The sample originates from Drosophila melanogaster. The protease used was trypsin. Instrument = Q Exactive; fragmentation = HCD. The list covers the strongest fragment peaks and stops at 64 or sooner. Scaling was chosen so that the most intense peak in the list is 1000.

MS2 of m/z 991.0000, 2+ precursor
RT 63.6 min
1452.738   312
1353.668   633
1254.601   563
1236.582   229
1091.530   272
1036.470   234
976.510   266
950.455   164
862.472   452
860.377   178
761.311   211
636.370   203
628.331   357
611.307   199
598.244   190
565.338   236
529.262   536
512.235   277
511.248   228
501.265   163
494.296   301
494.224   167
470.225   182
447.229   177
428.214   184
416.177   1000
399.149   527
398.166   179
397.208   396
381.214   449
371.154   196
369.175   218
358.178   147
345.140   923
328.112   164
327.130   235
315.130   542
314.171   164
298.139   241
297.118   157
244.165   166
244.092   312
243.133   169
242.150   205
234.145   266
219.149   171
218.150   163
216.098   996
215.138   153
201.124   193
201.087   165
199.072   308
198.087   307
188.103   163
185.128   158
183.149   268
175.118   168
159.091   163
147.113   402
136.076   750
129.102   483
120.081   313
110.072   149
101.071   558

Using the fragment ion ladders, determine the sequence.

The 2+ precursor at m/z 991.0000 corresponds to a neutral mass of 1979.985 Da.

y fragments, read from the C-terminus, starting with one water and one proton (19.018):
y1 147.113: +128.095 = K
y2 218.150: +71.037 = A
y3 381.214: +163.064 = Y
y4 494.296: +113.082 = L/I
y5 565.338: +71.042 = A
y6 636.370: +71.032 = A
y8 862.472: +226.102 = a gap that could be E + P
y9 976.510: +114.038 = N
y10 1091.530: +115.020 = D
y11 1254.601: +163.071 = Y
y12 1353.668: +99.067 = V
y13 1452.738: +99.070 = V
The last y ion falls 528.25 short of MH+, which corresponds to an unread stretch

b-ion series, N-terminus onward, starting at 1.007 (a proton):
b2 216.098: +215.091 = a gap that could be N + T, or Q + S
b3 345.140: +129.042 = E
b4 416.177: +71.037 = A
b5 529.262: +113.085 = L/I
b6 628.331: +99.069 = V

What the steps support is [215.091 Da]EALVVYDN[226.102 Da]AALYAK; they leave the rest open. Leu and Ile weigh the same, so both are written L.

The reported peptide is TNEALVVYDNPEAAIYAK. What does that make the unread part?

TN weighs 215.091, for the gap of 215.091.
PE weighs 226.095, for the gap of 226.102.
Whole peptide: calculated 1979.984 Da, measured 1979.985.

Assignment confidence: 0.98
Fragment matches: 416.18 (b4), 216.10 (b2), 345.14 (b3), 136.08 (imm Y), 1353.67 (y12), 1254.60 (y11), 315.13 (int(NEA)), 529.26 (b5), 399.15 (b4-NH3), 129.10 (y1-H2O), 862.47 (y8), 381.21 (y3), 147.11 (y1), 628.33 (b6), 244.09 (int(NE)), 1452.74 (y13), 199.07 (b2-NH3), 198.09 (b2-H2O), 494.30 (y4), 512.24 (b5-NH3), 1091.53 (y10), 976.51 (y9), 298.14 (int(PEA)), 565.34 (y5), 327.13 (b3-H2O), 1236.58 (y11-H2O), 511.25 (b5-H2O), 369.18 (int(PEAA)), 636.37 (y6), 611.31 (b6-NH3), 201.12 (y2-NH3), 428.21 (int(NEAL)), 398.17 (b4-H2O), 201.09 (int(EA)), 314.17 (int(EAL)), 328.11 (b3-NH3), 218.15 (y2), 501.27 (a5), 188.10 (a2), 185.13 (int(AL)), 297.12 (int(NEA-H2O))